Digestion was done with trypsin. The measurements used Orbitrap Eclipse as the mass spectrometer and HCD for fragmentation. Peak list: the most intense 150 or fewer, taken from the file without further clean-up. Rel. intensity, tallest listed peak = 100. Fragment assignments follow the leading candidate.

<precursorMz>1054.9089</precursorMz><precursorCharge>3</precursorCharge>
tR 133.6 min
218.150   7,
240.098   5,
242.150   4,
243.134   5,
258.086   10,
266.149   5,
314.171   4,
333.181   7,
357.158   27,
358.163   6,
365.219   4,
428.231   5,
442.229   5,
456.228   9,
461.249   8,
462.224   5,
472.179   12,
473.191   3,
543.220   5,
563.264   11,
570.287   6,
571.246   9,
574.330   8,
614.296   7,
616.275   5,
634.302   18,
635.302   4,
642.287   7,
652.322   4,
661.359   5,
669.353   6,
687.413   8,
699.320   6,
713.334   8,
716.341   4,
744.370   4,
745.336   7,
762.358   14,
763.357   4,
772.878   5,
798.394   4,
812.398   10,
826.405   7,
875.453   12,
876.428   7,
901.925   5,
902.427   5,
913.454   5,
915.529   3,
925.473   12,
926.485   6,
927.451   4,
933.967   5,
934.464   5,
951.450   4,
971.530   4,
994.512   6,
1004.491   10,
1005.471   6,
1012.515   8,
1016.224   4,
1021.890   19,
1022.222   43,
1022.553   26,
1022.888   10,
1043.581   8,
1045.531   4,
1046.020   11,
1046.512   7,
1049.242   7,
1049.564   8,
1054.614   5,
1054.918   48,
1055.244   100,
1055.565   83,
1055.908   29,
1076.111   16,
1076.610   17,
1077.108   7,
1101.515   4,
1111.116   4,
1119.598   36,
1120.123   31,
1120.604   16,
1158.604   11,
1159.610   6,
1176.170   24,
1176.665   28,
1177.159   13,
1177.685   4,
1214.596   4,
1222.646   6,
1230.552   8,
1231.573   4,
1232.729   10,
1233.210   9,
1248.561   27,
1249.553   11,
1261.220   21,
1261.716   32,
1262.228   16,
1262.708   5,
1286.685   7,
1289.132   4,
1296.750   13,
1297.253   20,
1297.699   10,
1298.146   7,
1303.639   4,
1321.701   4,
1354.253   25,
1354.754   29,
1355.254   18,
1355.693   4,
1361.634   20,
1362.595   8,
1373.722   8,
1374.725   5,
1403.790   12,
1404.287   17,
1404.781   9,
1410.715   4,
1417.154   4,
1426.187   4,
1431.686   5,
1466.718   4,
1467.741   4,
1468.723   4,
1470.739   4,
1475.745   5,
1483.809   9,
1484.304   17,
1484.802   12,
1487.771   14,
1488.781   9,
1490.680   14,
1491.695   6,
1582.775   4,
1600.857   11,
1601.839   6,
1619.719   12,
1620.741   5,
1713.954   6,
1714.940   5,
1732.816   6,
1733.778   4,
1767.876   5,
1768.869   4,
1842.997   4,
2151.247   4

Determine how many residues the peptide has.
It contains 29 residues.

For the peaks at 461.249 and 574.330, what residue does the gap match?
Taking the difference yields 113.081, in agreement with leucine or isoleucine (L/I), residue mass 113.084.

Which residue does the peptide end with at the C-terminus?
R, arginine.

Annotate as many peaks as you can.
y28(3+) isotope: 1022.222
y23(2+) isotope: 1261.716
y25(2+) isotope: 1354.754
y21(2+) isotope: 1176.665
b3: 357.158
y28(3+) 2nd isotope: 1022.553
y25(2+): 1354.253
y21(2+): 1176.170
y23(2+): 1261.220
y24(2+) isotope: 1297.253
y28(3+): 1021.890
y25(2+) 2nd isotope: 1355.254
y26(2+) isotope: 1404.287
y27(2+) isotope: 1484.304
y19(2+) isotope: 1076.610
y19(2+): 1076.111
y23(2+) 2nd isotope: 1262.228
y13: 1487.771
y24(2+): 1296.750
y21(2+) 2nd isotope: 1177.159
b9: 925.473
y27(2+) 2nd isotope: 1484.802
y26(2+): 1403.790
y14: 1600.857
y10: 1158.604
y28(3+) 3rd isotope: 1022.888
y22(2+): 1232.729
b8: 812.398
b5: 571.246
b4: 456.228
y13 isotope: 1488.781
y26(2+) 2nd isotope: 1404.781
y27(2+): 1483.809
y5: 574.330
y4: 461.249
y12: 1373.722
y9: 1043.581
y6: 687.413
b10: 1012.515
y11: 1286.685
b6: 642.287
p-17(3+): 1049.242
a6: 614.296
y19(2+) 2nd isotope: 1077.108
b7: 699.320
y10 isotope: 1159.610
b12: 1222.646
y15: 1713.954
b10-18: 994.512
b3 isotope: 358.163
int PC(cam)VDA: 543.220
y12 isotope: 1374.725
a4: 428.231
int AGL: 242.150
y13-17: 1470.739
y20-17(2+): 1111.116
y19: 2151.247
b13: 1321.701
y8: 915.529

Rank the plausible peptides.
VPC(cam)VDAGLISPLVQLLNSKDQEVLLQTGR (0.99)
Probably mixed in: ALEQQVEEM(ox)KTQLEELEDELQATEDAK, 3+, precursor 1055.16. Ions: y2 218.150, b3 314.171, b4 442.229, y5 563.264, b5 570.287, y6 634.302, b6 669.353, y7 762.358, b7 798.394, y8 875.453, y9 1004.491, y11 1248.561, y12 1361.634, b12 1431.686, y13 1490.680, y14 1619.719, y15 1732.816